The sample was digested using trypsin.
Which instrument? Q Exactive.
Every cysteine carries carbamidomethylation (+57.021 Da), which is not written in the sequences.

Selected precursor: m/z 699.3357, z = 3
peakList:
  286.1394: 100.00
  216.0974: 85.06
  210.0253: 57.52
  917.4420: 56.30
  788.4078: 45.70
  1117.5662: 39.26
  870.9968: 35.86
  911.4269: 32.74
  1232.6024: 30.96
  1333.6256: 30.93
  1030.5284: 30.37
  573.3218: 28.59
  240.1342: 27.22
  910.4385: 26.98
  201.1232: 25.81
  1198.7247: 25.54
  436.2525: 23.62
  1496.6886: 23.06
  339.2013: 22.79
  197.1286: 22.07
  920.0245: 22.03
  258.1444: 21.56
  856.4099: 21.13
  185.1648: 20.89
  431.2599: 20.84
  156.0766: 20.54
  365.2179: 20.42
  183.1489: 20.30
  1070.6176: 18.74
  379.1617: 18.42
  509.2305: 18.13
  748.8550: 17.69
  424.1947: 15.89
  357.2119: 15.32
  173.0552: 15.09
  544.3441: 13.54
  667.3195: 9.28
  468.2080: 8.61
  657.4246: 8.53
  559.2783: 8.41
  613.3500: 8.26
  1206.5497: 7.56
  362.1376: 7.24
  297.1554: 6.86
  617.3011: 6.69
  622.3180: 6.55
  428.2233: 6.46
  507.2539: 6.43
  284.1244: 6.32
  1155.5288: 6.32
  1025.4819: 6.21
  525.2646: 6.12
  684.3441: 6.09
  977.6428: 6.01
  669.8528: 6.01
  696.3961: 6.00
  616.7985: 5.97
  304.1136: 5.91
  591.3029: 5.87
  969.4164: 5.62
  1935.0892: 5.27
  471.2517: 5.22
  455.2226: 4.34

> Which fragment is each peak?
365.2179 y3 +FAK | 436.2525 y4 +A | 573.3218 y5 +H | 788.4078 y7 +SQ | 917.4420 y8 +E | 1030.5284 y9 +L | 1117.5662 y10 +S | 559.2783 y10++ | 1232.6024 y11 +D | 616.7985 y11++ | 1333.6256 y12 +T | 667.3195 y12++ | 1496.6886 y13 +Y | 748.8550 y13++ | 856.4099 y15++ +SQ | 173.0552 b2 +GD | 286.1394 b3 +L | 201.1232 y2-NH3 | 684.3441 y6-NH3 | 507.2539 y9-NH3++ | 258.1444 a3 | 216.0974 int. SQ | 304.1136 int. TDS | 379.1617 int. SQY | 424.1947 int. SQHA | 617.3011 y11++ iso1

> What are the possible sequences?
GDLVSQYTDSLESQHAFAK (99%)

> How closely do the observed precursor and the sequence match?
The error is -0.3 ppm relative to the theoretical m/z of 699.3359.

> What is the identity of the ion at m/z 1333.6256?
The peak at m/z 1333.6256 comes from y12, that is, the last 12 residues (TDSLESQHAFAK), charge 1+.

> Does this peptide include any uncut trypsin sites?
No.